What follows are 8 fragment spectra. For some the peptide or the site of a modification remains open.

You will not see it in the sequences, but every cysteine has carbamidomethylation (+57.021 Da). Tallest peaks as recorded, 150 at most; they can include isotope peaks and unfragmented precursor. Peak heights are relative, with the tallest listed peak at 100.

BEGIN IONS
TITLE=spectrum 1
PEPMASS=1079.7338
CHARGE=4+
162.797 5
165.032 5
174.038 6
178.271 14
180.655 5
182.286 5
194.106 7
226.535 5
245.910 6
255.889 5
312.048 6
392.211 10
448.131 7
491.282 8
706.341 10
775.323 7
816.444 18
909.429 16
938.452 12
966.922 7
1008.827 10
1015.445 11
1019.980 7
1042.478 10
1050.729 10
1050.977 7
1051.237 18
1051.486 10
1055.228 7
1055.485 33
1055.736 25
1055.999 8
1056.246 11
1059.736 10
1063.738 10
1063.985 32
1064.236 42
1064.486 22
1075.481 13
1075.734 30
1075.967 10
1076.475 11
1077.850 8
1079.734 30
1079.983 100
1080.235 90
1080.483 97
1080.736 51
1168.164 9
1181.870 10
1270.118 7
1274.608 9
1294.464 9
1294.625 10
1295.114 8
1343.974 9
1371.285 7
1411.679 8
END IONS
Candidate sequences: no peptide assigned
Measured neutral mass: 4314.906 Da

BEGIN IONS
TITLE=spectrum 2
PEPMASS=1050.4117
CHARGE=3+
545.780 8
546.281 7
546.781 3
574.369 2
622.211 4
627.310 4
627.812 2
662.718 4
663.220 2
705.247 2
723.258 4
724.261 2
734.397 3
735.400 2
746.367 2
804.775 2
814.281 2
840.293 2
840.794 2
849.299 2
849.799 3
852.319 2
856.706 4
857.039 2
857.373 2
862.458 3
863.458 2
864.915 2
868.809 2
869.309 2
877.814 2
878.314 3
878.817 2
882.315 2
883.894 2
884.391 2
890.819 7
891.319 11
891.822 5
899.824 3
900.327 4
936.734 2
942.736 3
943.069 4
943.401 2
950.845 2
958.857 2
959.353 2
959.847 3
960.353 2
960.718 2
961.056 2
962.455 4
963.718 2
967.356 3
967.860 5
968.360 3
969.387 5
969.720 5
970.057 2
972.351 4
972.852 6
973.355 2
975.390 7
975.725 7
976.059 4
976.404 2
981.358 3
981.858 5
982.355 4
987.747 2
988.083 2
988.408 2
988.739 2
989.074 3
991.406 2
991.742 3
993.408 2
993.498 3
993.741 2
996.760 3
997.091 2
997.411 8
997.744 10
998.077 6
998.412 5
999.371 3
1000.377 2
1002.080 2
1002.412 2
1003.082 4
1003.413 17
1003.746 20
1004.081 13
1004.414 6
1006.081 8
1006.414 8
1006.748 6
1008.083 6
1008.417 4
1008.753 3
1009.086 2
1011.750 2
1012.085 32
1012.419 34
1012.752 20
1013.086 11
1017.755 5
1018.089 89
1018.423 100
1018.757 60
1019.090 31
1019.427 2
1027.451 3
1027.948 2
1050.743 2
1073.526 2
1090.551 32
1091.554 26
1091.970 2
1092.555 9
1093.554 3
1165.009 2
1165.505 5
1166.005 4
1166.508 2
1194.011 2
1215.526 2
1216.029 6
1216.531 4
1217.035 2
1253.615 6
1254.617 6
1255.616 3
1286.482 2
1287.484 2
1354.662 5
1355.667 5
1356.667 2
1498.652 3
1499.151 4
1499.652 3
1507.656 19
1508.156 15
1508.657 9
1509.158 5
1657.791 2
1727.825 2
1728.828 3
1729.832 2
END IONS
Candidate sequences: not identified
Measured neutral mass: 3148.213 Da

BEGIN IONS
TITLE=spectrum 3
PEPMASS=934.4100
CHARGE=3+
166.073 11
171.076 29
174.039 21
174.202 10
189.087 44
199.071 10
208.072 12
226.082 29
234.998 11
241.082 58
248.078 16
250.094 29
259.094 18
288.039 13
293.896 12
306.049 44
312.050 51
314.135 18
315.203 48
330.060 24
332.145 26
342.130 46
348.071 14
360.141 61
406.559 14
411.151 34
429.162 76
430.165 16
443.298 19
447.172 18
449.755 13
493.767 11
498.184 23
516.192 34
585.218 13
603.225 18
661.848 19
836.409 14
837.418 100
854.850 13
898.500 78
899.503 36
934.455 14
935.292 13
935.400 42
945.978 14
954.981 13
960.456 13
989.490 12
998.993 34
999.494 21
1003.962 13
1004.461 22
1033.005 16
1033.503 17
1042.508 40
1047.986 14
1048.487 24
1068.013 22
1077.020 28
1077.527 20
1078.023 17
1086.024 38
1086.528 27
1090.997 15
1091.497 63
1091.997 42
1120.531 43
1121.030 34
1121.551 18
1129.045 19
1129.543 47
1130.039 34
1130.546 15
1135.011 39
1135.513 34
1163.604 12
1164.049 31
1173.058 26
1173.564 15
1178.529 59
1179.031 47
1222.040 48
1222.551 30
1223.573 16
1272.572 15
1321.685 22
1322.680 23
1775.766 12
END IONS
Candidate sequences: none found
Measured neutral mass: 2800.208 Da

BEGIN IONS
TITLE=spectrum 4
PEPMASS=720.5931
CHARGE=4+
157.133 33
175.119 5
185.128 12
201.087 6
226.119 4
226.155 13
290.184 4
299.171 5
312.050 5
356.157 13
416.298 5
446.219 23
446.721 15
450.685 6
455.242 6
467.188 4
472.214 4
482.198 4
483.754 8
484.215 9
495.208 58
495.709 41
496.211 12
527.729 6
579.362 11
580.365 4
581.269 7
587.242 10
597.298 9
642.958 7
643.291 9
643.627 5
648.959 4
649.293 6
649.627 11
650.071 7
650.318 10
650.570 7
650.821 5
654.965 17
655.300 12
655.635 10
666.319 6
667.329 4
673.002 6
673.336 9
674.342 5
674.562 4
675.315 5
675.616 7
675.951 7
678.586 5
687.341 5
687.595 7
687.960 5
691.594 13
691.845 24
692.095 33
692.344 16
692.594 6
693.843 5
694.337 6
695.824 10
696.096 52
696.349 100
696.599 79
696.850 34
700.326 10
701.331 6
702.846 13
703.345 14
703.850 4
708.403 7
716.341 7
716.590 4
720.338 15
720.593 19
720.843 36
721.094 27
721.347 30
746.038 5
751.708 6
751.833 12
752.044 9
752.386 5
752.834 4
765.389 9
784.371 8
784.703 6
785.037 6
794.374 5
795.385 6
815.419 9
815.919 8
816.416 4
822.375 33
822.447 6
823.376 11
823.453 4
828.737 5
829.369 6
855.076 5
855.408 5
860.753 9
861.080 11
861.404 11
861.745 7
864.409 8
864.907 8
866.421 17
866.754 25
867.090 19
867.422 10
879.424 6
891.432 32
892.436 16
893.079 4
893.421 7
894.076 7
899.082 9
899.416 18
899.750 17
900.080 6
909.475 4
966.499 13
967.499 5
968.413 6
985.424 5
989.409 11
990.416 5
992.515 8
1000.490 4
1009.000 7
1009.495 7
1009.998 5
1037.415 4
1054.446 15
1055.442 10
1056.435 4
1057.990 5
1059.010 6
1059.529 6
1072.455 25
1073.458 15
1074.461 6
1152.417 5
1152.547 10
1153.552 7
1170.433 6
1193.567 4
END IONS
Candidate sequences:
- AINTEHVGGLCPKPGS(+79.97)SQGSNEYLKR | 0.55
- AINTEHVGGLCPKPGSS(+79.97)QGSNEYLKR | 0.45
Measured neutral mass: 2878.343 Da
Labelled peaks, taking the likeliest candidate: 175.119 y1, 416.298 y3, 579.362 y4, 290.184 y4^2, 708.403 y5, 822.447 y6, 909.475 y7, 455.242 y7^2, 966.499 y8, 483.754 y8^2, 751.833 y13^2, 864.409 y15^2, 1057.990 y19^2, 784.371 y21^3, 899.082 y24^3, 674.562 y24^4, 185.128 b2, 299.171 b3, 666.319 b6, 765.389 b7, 879.424 b9, 992.515 b10, 1152.547 b11, 702.846 y13-H3PO4^2, 815.419 y15-H3PO4^2, 1009.000 y19-H3PO4^2, 649.293 b6-NH3, 157.133 a2, 696.096 parent-H3PO4^4, 716.341 parent-NH3^4, 720.593 parent^4, 482.198 int NTEH, 580.365 y4 iso1, 667.329 b6 iso1, 696.349 parent-H3PO4^4 iso1, 696.599 parent-H3PO4^4 iso2, 696.850 parent-H3PO4^4 iso3, 703.345 y13-H3PO4^2 iso1, 703.850 y13-H3PO4^2 iso2, 716.590 parent-NH3^4 iso1, 720.843 parent^4 iso1, 721.094 parent^4 iso2, 721.347 parent^4 iso3, 784.703 y21^3 iso1, 785.037 y21^3 iso2, 815.919 y15-H3PO4^2 iso1, 816.416 y15-H3PO4^2 iso2, 823.453 y6 iso1, 864.907 y15^2 iso1, 899.416 y24^3 iso1, 899.750 y24^3 iso2, 900.080 y24^3 iso3, 967.499 y8 iso1, 1009.495 y19-H3PO4^2 iso1, 1009.998 y19-H3PO4^2 iso2, 1153.552 b11 iso1

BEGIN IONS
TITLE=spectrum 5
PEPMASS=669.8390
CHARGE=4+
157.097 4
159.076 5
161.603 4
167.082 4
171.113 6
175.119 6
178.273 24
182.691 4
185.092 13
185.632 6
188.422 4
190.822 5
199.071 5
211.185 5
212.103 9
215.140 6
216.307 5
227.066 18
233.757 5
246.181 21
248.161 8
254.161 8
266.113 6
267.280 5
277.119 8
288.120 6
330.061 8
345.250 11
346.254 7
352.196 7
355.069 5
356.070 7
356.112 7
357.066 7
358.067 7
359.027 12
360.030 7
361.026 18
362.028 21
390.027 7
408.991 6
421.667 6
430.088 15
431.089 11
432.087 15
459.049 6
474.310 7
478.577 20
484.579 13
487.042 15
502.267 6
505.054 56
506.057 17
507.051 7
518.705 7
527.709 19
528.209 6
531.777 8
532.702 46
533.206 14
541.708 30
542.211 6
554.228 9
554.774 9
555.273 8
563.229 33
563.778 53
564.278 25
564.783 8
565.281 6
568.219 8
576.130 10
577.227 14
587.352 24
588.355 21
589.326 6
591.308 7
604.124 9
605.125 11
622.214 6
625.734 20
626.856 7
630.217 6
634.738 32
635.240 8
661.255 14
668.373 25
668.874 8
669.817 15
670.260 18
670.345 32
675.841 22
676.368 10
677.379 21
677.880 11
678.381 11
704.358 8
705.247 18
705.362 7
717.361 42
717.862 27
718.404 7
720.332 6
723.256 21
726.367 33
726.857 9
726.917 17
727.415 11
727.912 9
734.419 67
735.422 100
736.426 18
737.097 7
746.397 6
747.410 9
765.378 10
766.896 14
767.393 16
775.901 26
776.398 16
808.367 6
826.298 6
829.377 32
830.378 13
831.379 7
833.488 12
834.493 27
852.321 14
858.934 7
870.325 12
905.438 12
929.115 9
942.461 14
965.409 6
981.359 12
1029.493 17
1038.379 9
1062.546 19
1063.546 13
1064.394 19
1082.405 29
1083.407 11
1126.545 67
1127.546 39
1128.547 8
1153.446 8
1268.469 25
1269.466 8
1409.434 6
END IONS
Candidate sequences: no confident match
Measured neutral mass: 2675.327 Da

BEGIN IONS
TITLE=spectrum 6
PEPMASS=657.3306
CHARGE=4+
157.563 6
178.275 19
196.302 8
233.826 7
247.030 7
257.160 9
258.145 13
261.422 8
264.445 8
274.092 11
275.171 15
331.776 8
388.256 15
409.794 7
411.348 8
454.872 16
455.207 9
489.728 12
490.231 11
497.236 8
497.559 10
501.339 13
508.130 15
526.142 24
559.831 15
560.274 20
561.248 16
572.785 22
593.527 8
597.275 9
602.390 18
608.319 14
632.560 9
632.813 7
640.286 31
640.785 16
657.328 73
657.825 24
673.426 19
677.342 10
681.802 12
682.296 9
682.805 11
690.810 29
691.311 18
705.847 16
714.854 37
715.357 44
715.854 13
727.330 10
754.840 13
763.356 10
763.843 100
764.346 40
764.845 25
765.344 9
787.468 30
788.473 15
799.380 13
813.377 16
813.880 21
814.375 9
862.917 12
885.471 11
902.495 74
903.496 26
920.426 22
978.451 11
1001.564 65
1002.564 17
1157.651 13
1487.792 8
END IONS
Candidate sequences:
- RRIS(+79.97)TCPSTASTAGVVDNATLIQK | 0.65
- RRISTCPSTAS(+79.97)TAGVVDNATLIQK | 0.05
- RRISTCPS(+79.97)TASTAGVVDNATLIQK | 0.05
Measured neutral mass: 2625.293 Da
Labelled peaks, taking the likeliest candidate: 275.171 y2, 388.256 y3, 501.339 y4, 602.390 y5, 673.426 y6, 787.468 y7, 902.495 y8, 1001.564 y9, 1157.651 y11, 763.843 b14^2, 813.377 b15^2, 862.917 b16^2, 920.426 b17^2, 257.160 y2-H2O, 258.145 y2-NH3, 885.471 y8-NH3, 561.248 b9-H2O^2, 640.286 b11-H2O^2, 690.810 b12-H2O^2, 714.854 b14-H3PO4^2, 754.840 b14-H2O^2, 657.328 parent^4, 526.142 int S(+79.97)TCP, 640.785 b11-H2O^2 iso1, 691.311 b12-H2O^2 iso1, 715.357 b14-H3PO4^2 iso1, 715.854 b14-H3PO4^2 iso2, 764.346 b14^2 iso1, 764.845 b14^2 iso2, 765.344 b14^2 iso3, 788.473 y7 iso1, 813.880 b15^2 iso1, 814.375 b15^2 iso2, 903.496 y8 iso1, 1002.564 y9 iso1

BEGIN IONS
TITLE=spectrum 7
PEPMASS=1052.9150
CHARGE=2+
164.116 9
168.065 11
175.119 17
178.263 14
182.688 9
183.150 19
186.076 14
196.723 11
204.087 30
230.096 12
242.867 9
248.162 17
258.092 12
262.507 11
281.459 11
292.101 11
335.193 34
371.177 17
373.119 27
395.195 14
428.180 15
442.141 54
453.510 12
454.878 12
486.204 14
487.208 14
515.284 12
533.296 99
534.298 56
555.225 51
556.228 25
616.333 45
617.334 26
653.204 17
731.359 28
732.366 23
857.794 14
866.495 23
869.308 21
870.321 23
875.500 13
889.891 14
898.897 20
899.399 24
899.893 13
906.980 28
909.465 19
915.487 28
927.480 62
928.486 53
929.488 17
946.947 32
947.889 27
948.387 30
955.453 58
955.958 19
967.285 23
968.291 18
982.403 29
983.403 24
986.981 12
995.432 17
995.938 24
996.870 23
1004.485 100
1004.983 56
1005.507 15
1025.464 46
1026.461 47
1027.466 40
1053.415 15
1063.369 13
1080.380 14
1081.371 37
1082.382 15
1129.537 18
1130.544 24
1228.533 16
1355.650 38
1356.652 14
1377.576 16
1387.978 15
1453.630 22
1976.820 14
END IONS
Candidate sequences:
- IPCDS(+79.97)PQSDPVDT(+79.97)PTSTK | 0.98
Molecular formula: C80H131N21O39P2S
Share of listed intensity explained: 43%
Measured neutral mass: 2103.815 Da
Labelled peaks: 248.162 y2, 335.193 y3, 533.296 y5, 1025.464 y9, 371.177 b3, 486.204 b4, 653.204 b5, 1080.380 b9, 515.284 y5-H2O, 616.333 y6-H3PO4, 731.359 y7-H3PO4, 927.480 y9-H3PO4, 1129.537 y11-H3PO4, 555.225 b5-H3PO4, 982.403 b9-H3PO4, 183.150 a2, 373.119 int PCD, 428.180 int PQSD, 534.298 y5 iso1, 556.228 b5-H3PO4 iso1, 617.334 y6-H3PO4 iso1, 732.366 y7-H3PO4 iso1, 928.486 y9-H3PO4 iso1, 929.488 y9-H3PO4 iso2, 983.403 b9-H3PO4 iso1, 1026.461 y9 iso1, 1027.466 y9 iso2, 1130.544 y11-H3PO4 iso1

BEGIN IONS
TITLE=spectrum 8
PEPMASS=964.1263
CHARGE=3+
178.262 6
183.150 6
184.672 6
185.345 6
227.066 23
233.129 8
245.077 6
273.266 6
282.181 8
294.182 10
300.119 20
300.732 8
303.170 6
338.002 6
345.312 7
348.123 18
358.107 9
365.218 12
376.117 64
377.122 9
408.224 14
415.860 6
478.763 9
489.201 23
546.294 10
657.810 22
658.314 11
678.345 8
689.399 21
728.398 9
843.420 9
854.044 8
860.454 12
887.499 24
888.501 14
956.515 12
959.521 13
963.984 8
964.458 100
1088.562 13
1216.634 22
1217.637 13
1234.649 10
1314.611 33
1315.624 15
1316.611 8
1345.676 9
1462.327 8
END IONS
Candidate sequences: no reliable match
Measured neutral mass: 2889.357 Da

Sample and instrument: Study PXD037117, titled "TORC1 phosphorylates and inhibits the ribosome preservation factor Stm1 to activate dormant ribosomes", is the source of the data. The study covers Saccharomyces cerevisiae and Homo sapiens. The instrument used was Orbitrap Fusion Lumos.